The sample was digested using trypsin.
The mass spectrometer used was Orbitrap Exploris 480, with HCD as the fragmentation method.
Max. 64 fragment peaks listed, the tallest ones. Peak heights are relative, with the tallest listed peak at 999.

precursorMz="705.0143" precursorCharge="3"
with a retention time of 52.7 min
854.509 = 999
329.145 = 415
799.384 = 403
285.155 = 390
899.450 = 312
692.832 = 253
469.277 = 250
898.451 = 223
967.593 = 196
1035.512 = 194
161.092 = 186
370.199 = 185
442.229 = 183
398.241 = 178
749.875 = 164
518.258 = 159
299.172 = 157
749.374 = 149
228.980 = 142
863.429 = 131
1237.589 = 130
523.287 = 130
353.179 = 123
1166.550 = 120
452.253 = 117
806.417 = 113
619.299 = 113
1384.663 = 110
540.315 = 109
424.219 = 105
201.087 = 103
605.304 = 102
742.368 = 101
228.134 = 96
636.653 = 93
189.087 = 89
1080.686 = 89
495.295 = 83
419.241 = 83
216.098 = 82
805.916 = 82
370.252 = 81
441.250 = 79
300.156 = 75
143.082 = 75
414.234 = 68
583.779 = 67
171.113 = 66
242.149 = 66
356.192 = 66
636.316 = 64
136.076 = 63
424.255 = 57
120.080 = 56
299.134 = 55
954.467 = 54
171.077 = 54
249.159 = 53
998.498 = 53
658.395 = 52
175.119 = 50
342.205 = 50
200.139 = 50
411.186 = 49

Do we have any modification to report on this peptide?
No, nothing to report.

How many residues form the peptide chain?
It contains 19 residues.

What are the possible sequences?
TSQADLLFAMHVGHGEFPR
How sure: 99%

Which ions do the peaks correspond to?
120.080	imm. F
161.092	a2+
171.077	b2-H2O+
175.119	y1+
189.087	b2+
299.134	b3-H2O+
300.156	int(ADL)
419.241	y3+
518.258	y9++
583.779	y10++
605.304	y5+
619.299	y11++
692.832	y12++
742.368	y6+
749.374	y13++
749.875	y13++ M+1
799.384	y7+
805.916	y14++
806.417	y14++ M+1
863.429	y15++
898.451	y8+
954.467	y17-NH3++
1035.512	y9+
1166.550	y10+
1237.589	y11+
1384.663	y12+

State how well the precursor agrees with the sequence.
Theoretical m/z 705.0143; mass error 0.0 ppm.

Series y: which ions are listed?
y1, y3, y5, y6, y7, y8, y9, y10, y11, y12, y13, y14 and y15.

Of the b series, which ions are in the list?
b2.